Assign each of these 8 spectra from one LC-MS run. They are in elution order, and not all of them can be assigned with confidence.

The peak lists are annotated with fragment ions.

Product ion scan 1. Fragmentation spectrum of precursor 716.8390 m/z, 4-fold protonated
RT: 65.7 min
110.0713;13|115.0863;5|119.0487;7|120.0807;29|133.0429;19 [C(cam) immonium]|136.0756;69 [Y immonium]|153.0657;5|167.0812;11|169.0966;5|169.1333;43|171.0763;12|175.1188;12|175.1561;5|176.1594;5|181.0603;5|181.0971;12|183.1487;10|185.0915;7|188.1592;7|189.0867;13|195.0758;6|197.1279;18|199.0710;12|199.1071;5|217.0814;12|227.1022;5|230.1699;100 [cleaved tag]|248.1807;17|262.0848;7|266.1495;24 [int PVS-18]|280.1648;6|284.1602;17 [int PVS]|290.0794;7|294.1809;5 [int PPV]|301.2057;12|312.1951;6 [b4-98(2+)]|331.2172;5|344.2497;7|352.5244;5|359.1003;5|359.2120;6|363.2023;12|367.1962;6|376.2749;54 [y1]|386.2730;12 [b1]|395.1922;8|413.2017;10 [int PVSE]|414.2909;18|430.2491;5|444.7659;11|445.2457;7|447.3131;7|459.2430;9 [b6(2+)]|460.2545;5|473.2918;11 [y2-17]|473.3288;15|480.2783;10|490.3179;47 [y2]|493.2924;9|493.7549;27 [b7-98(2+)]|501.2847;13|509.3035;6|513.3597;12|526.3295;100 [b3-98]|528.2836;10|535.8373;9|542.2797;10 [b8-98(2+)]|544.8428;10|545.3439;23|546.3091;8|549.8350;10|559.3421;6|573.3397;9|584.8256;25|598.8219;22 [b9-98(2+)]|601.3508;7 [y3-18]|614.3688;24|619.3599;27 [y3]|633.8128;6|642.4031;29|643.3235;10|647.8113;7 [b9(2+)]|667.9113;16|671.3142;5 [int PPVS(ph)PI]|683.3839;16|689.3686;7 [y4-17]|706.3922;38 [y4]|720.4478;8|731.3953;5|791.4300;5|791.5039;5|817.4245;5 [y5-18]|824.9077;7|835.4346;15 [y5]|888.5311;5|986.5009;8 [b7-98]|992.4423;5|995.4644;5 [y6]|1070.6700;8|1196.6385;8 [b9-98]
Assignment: (tmt)-RAS(ph)PPVS(ph)PIPVSEYC(cam)ESENK(tmt)
How sure: confident
Modifications: a TMT 6/10/11-plex tag on the N-terminus, phosphorylation on S3, phosphorylation on S7, carbamidomethylation on C15 and a TMT 6/10/11-plex tag on K20
Chemical formula: C112[13C]8H194N28[15N]2O44P2S
Error: -0.0 ppm
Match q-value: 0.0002

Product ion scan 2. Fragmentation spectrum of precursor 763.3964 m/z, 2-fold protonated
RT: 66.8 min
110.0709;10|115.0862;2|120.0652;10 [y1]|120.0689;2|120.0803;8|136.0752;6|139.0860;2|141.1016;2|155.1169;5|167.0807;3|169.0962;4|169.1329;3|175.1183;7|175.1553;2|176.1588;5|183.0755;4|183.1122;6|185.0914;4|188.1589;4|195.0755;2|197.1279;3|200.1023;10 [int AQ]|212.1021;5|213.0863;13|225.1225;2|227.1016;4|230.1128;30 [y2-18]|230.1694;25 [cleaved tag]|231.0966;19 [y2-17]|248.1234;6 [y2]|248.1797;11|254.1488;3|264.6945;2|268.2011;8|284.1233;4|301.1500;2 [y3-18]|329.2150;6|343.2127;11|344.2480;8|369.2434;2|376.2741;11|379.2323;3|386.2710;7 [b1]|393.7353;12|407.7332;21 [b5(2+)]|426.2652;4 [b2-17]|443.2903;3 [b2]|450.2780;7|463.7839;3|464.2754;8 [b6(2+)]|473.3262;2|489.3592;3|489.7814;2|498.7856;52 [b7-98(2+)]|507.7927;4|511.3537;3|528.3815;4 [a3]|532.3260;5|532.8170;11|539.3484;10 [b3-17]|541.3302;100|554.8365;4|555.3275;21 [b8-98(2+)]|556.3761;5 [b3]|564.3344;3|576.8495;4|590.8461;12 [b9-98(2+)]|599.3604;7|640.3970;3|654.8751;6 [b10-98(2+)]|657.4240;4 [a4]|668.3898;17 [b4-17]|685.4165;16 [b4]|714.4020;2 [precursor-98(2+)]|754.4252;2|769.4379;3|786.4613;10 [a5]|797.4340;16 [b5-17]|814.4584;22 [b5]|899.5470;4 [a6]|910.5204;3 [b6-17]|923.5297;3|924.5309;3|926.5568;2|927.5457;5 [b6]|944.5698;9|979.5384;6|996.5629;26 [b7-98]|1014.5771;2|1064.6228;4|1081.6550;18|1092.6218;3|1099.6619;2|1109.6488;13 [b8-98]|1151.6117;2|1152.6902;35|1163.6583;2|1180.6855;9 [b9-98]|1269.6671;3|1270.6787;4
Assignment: (tmt)-RGLEELS(ph)LAQT
How sure: confident
Modifications: a TMT 6/10/11-plex tag on the N-terminus and phosphorylation on S7
Chemical formula: C59[13C]4H110N16[15N]O24P
Error: +2.0 ppm

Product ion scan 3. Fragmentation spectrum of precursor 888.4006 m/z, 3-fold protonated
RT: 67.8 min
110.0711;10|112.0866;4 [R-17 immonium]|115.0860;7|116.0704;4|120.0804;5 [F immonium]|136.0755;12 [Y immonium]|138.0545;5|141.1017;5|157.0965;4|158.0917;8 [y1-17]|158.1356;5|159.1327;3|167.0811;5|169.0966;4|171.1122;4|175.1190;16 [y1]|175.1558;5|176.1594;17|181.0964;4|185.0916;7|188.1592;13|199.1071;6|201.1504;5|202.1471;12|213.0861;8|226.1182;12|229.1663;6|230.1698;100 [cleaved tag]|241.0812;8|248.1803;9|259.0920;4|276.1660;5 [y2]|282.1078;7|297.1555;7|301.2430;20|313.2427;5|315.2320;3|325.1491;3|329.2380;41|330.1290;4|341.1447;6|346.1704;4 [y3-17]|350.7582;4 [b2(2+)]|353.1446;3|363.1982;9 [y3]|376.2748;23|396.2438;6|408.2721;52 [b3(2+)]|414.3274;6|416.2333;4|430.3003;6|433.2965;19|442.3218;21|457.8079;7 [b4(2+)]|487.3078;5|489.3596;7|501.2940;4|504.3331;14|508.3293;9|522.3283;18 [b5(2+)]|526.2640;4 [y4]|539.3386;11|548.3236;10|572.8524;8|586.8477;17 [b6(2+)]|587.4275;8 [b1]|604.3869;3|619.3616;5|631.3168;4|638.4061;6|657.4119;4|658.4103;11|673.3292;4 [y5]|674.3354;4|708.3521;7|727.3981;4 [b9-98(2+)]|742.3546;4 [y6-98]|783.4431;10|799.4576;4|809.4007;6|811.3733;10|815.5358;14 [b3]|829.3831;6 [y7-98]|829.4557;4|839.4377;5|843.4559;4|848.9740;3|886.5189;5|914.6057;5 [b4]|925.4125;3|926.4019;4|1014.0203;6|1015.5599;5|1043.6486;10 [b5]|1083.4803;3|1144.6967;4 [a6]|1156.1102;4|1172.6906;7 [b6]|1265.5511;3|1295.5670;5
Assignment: (tmt)-K(tmt)LDVEEPDS(ph)ANSS(ph)FYSTR
How sure: likely
Alternative assignments: (tmt)-K(tmt)LDVEEPDS(ph)ANS(ph)SFYSTR - unlikely
Same sequence; the site is what is uncertain.

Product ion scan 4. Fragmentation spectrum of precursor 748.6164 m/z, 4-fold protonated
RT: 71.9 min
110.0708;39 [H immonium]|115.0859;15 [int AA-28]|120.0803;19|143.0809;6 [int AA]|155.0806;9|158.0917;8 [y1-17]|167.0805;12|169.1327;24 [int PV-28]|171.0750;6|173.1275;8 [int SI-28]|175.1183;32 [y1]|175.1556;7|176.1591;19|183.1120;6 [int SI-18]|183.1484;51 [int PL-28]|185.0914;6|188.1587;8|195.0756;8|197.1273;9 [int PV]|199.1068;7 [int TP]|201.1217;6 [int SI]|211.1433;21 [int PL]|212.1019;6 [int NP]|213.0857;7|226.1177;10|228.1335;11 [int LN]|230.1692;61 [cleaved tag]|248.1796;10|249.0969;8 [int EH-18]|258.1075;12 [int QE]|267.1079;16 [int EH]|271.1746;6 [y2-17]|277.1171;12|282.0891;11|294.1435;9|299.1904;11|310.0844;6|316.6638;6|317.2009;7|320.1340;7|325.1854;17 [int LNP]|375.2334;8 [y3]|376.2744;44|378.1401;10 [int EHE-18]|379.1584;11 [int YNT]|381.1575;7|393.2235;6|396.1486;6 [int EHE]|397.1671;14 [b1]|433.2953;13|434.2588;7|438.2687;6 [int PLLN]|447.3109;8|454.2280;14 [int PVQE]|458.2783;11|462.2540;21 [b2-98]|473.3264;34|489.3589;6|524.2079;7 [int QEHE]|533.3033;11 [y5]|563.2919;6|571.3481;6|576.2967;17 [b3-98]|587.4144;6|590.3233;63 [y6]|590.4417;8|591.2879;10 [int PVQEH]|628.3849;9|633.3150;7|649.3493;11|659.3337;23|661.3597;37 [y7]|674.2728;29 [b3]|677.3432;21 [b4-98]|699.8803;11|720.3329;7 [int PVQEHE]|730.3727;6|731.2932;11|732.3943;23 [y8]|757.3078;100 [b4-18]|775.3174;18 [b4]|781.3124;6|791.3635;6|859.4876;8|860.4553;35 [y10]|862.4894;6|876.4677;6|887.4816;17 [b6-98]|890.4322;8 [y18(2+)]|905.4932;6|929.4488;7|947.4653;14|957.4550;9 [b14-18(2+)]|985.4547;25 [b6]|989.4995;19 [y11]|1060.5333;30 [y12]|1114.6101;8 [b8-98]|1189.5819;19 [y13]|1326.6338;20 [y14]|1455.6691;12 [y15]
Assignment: (tmt)-S(ph)YNTPLLNPVQEHEAEGAAAGGTSIR
How sure: confident
Modifications: a TMT 6/10/11-plex tag on the N-terminus and phosphorylation on S1
Chemical formula: C122[13C]4H201N35[15N]O46P
Error: +0.9 ppm
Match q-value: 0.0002

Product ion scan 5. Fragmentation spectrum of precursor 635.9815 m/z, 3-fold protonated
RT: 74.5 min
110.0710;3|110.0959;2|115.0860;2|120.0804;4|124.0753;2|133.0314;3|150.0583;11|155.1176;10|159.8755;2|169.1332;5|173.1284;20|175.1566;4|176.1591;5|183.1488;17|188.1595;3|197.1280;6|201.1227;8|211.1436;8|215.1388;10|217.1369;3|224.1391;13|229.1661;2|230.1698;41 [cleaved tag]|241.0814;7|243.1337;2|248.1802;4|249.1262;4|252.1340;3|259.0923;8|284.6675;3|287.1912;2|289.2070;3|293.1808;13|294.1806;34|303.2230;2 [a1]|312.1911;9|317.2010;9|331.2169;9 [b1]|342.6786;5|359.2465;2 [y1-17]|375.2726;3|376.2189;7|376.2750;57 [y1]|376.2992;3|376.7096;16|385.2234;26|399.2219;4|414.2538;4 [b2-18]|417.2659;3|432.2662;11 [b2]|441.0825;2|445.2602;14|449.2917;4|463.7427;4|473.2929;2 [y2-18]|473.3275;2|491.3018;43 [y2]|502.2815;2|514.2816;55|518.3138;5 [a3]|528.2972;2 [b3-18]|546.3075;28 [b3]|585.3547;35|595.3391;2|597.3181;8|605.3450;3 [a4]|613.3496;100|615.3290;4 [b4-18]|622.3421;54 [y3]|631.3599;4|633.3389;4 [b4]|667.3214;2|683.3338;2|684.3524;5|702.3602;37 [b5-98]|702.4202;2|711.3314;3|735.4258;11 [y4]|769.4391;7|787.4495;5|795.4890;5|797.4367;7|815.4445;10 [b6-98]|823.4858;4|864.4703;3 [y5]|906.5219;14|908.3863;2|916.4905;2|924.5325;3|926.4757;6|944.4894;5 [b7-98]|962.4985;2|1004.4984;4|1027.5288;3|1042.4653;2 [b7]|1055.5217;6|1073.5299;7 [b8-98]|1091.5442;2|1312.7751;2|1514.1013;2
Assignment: (tmt)-TTNSS(ph)LEEIMDK(tmt)
How sure: probable
Modifications: a TMT 6/10/11-plex tag on the N-terminus, phosphorylation on S5 and a TMT 6/10/11-plex tag on K12
Chemical formula: C71[13C]8H135N16[15N]2O31PS
Error: +1.0 ppm

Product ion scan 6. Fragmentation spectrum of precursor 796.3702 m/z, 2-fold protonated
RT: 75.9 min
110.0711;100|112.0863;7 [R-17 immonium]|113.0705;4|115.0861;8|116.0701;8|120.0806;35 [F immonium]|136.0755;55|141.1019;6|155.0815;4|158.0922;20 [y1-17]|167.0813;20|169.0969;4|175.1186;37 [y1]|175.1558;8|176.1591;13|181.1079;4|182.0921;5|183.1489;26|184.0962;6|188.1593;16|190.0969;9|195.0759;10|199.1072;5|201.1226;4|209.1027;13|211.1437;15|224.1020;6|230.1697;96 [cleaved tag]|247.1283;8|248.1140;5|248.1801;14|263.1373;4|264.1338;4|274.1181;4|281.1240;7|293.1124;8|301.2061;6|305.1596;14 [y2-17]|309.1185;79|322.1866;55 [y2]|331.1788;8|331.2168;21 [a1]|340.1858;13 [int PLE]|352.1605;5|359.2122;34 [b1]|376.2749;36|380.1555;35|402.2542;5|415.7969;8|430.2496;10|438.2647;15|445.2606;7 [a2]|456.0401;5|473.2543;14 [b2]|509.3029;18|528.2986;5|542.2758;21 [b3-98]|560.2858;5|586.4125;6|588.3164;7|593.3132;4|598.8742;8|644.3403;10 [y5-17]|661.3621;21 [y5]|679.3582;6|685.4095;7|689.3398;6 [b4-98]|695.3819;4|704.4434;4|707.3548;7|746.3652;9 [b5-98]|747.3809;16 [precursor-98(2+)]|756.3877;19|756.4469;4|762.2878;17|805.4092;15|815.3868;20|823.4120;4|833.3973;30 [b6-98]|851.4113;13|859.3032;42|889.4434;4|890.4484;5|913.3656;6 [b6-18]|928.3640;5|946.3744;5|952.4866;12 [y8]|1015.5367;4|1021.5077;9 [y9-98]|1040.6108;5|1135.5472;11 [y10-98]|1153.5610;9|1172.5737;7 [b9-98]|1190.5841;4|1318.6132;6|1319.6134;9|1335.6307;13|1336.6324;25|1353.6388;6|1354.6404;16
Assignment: (tmt)-ENS(ph)FGSPLEFR
How sure: probable
Alternative assignments: (tmt)-ENSFGS(ph)PLEFR - unlikely
Same sequence; the site is what is uncertain.
Modifications: a TMT 6/10/11-plex tag on the N-terminus and phosphorylation on S3
Chemical formula: C65[13C]4H104N16[15N]O24P
Error: -1.5 ppm
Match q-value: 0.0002

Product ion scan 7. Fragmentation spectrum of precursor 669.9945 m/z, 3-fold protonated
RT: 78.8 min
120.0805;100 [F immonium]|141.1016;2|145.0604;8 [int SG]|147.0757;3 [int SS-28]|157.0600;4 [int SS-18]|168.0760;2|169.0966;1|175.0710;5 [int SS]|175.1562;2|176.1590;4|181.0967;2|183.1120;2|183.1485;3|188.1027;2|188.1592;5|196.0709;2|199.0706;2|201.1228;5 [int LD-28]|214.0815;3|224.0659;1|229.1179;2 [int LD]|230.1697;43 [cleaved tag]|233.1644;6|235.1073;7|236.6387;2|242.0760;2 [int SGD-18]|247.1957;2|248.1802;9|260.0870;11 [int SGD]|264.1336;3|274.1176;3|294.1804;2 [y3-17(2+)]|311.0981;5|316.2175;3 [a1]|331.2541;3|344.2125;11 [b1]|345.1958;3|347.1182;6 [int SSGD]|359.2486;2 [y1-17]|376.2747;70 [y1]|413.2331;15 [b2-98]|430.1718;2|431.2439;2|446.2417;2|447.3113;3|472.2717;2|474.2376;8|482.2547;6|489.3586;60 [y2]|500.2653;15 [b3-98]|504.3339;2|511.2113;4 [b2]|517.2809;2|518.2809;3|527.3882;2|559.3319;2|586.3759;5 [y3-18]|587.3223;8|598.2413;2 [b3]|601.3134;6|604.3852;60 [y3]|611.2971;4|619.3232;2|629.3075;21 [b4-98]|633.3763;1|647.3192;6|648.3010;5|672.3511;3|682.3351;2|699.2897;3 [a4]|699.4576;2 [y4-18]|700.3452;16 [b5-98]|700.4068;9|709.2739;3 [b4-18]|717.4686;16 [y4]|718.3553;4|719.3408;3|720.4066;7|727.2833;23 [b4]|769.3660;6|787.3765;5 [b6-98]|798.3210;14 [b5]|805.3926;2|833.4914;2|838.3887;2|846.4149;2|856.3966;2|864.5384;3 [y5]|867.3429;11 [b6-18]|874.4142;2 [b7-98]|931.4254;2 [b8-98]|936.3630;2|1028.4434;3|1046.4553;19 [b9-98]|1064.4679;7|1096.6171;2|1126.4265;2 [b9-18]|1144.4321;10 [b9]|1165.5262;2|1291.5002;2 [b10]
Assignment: (tmt)-NS(ph)SEASSGDFLDLK(tmt)
How sure: probable
Alternative assignments: (tmt)-NSS(ph)EASSGDFLDLK(tmt) - unlikely
Same sequence; the site is what is uncertain.
Modifications: a TMT 6/10/11-plex tag on the N-terminus, phosphorylation on S2 and a TMT 6/10/11-plex tag on K14
Chemical formula: C77[13C]8H137N18[15N]2O33P
Error: +0.7 ppm

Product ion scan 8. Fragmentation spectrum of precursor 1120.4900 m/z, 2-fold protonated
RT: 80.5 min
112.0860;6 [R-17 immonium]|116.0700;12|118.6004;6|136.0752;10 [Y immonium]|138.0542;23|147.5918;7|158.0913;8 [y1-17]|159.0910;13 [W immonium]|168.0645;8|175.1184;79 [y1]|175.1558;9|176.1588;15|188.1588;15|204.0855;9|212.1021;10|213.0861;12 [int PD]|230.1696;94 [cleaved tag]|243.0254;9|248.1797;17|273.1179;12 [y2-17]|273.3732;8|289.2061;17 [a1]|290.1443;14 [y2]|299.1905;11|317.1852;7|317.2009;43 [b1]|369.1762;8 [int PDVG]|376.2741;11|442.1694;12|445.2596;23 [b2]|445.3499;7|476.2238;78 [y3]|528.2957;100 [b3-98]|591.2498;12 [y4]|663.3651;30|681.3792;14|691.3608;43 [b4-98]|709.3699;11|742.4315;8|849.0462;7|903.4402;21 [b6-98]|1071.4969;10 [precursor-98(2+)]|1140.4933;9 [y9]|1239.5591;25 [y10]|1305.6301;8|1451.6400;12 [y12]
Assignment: (tmt)-SQT(ph)YPDVGLSYEDWDR
How sure: confident
Modifications: a TMT 6/10/11-plex tag on the N-terminus and phosphorylation on T3
Chemical formula: C93[13C]4H140N22[15N]O36P
Error: -0.8 ppm
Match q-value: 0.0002

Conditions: Organism of origin: Homo sapiens. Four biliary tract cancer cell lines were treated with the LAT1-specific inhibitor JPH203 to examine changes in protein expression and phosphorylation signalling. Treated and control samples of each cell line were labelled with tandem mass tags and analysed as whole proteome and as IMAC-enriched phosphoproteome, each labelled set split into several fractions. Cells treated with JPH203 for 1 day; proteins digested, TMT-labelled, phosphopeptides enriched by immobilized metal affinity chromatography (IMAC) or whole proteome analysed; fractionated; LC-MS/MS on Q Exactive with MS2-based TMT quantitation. Sample details: strain: KKU-100; material: biliary tract cancer cells; extract: IMAC phosphopeptide enrichment. Proteolytic enzyme: trypsin. Acquisition was done on Q Exactive.